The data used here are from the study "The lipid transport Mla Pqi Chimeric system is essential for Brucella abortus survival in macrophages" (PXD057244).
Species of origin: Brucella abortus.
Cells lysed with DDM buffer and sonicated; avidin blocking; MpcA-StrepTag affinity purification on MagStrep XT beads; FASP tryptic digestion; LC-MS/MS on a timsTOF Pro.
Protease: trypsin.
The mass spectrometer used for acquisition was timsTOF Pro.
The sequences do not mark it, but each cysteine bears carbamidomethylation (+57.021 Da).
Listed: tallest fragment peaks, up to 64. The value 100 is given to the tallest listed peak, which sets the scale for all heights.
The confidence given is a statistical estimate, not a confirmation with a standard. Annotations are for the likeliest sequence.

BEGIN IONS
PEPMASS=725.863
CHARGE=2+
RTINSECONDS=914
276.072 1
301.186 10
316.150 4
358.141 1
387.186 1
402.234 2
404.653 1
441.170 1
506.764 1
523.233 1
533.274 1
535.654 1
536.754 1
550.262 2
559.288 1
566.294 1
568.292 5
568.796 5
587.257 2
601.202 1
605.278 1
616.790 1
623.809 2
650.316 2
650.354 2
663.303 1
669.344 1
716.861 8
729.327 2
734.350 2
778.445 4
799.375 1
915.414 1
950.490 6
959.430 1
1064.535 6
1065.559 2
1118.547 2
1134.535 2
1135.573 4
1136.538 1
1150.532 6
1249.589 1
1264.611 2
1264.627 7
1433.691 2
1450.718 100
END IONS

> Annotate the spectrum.
301.19 → y3
402.23 → y4
650.35 → y6
778.45 → y7
950.49 → y9
1064.54 → y10
1135.57 → y11
568.29 → y11++
1264.61 → y12
316.15 → b3
387.19 → b4
1150.53 → b11
1118.55 → y11-NH3
559.29 → y11-H2O++
623.81 → y12-H2O++
716.86 → prec-H2O++
1450.72 → prec
568.80 → y11++ isotope

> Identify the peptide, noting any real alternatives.
SVEANGDKFTTPGK
Confidence in the match: high, 99%
Other contenders: none found

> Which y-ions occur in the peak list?
y3, y4, y6, y7, y9, y10, y11 and y12.

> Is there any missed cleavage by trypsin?
1 (after K8).